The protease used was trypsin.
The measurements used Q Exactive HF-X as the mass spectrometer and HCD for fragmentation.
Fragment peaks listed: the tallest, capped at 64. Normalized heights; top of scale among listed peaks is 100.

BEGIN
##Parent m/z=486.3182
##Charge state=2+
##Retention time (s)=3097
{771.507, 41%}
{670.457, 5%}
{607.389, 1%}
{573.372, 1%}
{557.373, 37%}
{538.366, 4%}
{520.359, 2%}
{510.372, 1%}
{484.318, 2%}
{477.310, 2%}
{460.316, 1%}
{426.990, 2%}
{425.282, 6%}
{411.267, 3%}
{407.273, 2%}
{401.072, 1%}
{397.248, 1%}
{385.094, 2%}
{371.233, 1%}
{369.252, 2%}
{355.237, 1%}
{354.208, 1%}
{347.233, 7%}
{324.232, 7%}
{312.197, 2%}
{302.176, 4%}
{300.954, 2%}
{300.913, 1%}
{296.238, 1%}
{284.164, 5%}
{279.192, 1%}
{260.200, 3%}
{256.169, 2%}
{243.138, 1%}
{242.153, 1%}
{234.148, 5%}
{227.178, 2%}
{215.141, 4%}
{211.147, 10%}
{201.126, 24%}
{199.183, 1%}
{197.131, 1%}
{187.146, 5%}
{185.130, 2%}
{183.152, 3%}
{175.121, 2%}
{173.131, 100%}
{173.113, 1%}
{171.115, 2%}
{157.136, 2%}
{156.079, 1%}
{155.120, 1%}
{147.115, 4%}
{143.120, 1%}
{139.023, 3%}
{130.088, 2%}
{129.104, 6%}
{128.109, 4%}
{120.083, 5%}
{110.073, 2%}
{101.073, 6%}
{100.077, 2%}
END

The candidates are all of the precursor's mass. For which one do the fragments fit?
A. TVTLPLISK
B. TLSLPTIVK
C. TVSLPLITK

A = TVTLPLISK. Match counts for b and y ions: 10 for A, 7 for B and 3 for C.

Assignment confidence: high
Fragment matches: y1-H2O 129.104, y1-NH3 130.088, y1 147.115, a2 173.131, internal LP-CO 183.152, internal TL-CO 187.146, internal TL-H2O 197.131, internal LI-CO 199.183, b2 201.126, internal LP 211.147, internal TL 215.141, internal LI 227.178, y2 234.148, y5++ 279.192, b3-H2O 284.164, b3 302.176, internal TLP 312.197, internal LPL 324.232, y3 347.233, b4-H2O 397.248, internal VTLP 411.267, internal TLPL 425.282, y4 460.316, p-H2O++ 477.310, y5 557.373, b6-H2O 607.389, y6 670.457, y7 771.507